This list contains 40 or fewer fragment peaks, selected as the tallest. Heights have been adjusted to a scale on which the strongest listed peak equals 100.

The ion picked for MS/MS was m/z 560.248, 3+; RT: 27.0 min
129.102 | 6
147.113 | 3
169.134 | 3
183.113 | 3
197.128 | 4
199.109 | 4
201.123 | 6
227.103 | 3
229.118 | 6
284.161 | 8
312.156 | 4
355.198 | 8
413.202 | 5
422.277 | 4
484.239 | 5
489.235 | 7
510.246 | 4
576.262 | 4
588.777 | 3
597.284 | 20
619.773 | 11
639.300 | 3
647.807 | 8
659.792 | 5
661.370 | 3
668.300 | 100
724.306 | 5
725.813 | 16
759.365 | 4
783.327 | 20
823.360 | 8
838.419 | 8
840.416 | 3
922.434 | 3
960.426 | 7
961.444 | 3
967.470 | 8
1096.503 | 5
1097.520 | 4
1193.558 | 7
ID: LDDPSC[Propionamide]PRPEC[Carbamidomethyl]YR [90%]
Explained intensity: 57% | Cleavages seen: 7 of 12 | Species: Rattus norvegicus
Peak assignments: 668.300 y10^2+, 783.327 y12^2+, 725.813 y11^2+, 619.773 y9^2+, 489.235 y7^2+, 960.426 y7-17, 201.123 a2, 229.118 b2, 724.306 y5, 659.792 y10-17^2+, 576.262 y8^2+, 199.109 int. PE-28, 227.103 int. PE

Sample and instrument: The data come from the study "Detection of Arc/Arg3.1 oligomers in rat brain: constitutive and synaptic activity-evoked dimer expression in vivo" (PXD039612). Taxonomy: Rattus norvegicus. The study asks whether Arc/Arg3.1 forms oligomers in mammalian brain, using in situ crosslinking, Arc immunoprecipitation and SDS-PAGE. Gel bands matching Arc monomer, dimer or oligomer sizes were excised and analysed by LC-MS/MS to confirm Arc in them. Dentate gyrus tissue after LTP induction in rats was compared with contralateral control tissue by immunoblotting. DSG-crosslinked tissue lysates immunoprecipitated (anti-Arc antibody or nanobody), SDS-PAGE, Coomassie-stained bands excised, in-gel trypsin digest; nanoLC C18 with Exploris 480, FAIMS (CV -45/-65 V), DDA. Protease used: trypsin. Note that the data were acquired on Orbitrap Exploris 480 with HCD fragmentation.